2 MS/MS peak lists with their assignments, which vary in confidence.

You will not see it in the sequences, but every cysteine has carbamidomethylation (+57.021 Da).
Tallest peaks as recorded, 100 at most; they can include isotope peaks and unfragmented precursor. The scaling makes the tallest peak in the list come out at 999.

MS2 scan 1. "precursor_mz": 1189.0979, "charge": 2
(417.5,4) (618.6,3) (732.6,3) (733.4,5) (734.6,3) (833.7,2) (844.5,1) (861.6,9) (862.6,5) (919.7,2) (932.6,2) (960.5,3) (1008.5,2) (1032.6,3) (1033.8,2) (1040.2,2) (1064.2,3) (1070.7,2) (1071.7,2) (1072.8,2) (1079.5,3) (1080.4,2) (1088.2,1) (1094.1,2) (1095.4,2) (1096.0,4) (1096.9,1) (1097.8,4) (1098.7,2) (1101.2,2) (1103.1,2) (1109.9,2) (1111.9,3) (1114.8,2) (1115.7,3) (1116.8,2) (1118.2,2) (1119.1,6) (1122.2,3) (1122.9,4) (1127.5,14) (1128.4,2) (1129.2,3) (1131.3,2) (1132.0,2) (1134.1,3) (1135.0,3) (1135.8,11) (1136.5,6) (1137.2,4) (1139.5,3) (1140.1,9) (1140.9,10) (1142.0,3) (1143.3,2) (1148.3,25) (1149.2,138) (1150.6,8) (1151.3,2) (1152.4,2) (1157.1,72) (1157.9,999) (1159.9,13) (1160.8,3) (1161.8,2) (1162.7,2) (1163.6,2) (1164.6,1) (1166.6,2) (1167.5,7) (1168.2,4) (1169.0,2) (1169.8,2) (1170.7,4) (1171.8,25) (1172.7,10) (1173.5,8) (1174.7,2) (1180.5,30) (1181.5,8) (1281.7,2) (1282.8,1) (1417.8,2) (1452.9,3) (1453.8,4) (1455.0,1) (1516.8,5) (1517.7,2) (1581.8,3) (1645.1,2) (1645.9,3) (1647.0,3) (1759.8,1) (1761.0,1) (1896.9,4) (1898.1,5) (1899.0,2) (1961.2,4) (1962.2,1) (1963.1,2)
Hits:
1. LGQYRNEVHTM(ox)LGQSTEEIR (60%)
What each peak is: no assignments

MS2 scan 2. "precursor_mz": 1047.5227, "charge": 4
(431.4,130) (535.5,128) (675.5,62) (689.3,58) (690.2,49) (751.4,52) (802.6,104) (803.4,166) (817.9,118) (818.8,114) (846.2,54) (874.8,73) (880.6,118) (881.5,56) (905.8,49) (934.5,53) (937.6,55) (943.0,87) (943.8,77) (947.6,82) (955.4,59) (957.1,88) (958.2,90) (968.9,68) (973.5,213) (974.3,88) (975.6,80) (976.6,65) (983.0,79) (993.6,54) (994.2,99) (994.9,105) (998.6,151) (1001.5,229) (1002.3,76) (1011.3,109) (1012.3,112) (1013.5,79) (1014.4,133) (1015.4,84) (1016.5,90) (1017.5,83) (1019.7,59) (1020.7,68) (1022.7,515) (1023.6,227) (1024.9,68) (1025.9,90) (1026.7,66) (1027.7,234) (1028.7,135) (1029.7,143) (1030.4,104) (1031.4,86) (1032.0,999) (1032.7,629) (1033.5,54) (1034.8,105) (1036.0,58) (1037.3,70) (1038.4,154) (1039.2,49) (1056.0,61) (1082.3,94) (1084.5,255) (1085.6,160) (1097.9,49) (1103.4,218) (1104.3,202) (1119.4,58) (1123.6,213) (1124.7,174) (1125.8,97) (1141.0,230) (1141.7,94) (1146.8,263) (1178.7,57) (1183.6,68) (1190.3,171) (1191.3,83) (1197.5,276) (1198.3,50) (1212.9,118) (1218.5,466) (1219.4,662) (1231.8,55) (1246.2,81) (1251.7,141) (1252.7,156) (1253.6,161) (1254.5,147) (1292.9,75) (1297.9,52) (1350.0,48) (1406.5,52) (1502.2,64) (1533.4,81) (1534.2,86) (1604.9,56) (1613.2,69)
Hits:
1. AQVHVSEEGGEPEAM(ox)LQVLGPKPALPEGTEDTAKEDAANR (99%)
Chemical formula: C176H284N50O66S; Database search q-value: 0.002; Protein match: Gelsolin (Gsn, P13020); Location: 254-293
What each peak is: [(1219.4, "y11+"), (1218.5, "y35+++"), (1084.5, "y21++ or y31+++"), (1141.0, "y22++"), (1103.4, "y32+++"), (1123.6, "b11+"), (1124.7, "b11+ M+1"), (1190.3, "y23++"), (803.4, "y7+"), (431.4, "y4+"), (880.6, "b8+"), (1011.3, "b19++"), (802.6, "y15++"), (943.0, "y18++"), (975.6, "y9+"), (1292.9, "b25++"), (689.3, "y13++"), (881.5, "b8+ M+1"), (751.4, "b7+")]

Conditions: Organism(s): Mus musculus. Digestion of the proteins employed trypsin. The measurements were made on LTQ Orbitrap. The fragment scans are low resolution (about ±0.5 m/z).